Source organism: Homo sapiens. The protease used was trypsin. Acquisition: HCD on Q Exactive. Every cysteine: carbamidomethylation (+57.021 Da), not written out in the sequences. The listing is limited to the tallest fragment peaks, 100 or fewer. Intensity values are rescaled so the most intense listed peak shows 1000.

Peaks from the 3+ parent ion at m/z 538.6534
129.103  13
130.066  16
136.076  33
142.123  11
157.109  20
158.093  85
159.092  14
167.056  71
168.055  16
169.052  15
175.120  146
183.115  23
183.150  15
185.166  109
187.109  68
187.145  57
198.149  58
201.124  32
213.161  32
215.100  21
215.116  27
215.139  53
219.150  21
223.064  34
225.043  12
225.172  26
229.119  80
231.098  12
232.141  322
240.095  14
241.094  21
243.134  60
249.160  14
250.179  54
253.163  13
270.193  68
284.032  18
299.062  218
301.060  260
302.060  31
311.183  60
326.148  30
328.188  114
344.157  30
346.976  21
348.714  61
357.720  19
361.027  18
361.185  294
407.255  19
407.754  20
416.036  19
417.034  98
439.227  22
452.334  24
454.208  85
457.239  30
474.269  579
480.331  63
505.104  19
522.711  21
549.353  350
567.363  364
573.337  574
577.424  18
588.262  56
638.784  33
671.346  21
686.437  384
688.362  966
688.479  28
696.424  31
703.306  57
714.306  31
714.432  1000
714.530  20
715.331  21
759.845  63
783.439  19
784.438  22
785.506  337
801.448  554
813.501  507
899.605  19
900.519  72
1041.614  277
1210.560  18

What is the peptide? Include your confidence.
RLPLSFVLDVLEGR 99%

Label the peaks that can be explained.
m/z 157.109: y1-H2O
m/z 158.093: y1-NH3
m/z 175.120: y1
m/z 183.115: int. LS-H2O
m/z 185.166: int. VL-CO
m/z 201.124: int. LS
m/z 213.161: int. VL
m/z 215.116: y2-NH3
m/z 215.139: int. LE-CO
m/z 229.119: int. LD
m/z 232.141: y2
m/z 243.134: int. LE
m/z 253.163: b2-NH3
m/z 270.193: b2
m/z 328.188: int. VLD
m/z 344.157: y3-NH3
m/z 348.714: b6-H2O^2
m/z 357.720: b6^2
m/z 361.185: y3
m/z 407.255: b7^2
m/z 407.754: b7^2 isotope
m/z 452.334: a4
m/z 457.239: y4-NH3
m/z 474.269: y4
m/z 480.331: b4
m/z 549.353: b5-H2O
m/z 567.363: b5
m/z 573.337: y5
m/z 686.437: a6
m/z 688.362: y6
m/z 696.424: b6-H2O
m/z 714.432: b6
m/z 783.439: y7-H2O
m/z 785.506: a7
m/z 801.448: y7
m/z 813.501: b7
m/z 900.519: y8
m/z 1041.614: b9

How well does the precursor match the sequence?
Theoretical m/z 538.6506; mass error +5.1 ppm.

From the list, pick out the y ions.
y1, y2, y3, y4, y5, y6, y7 and y8.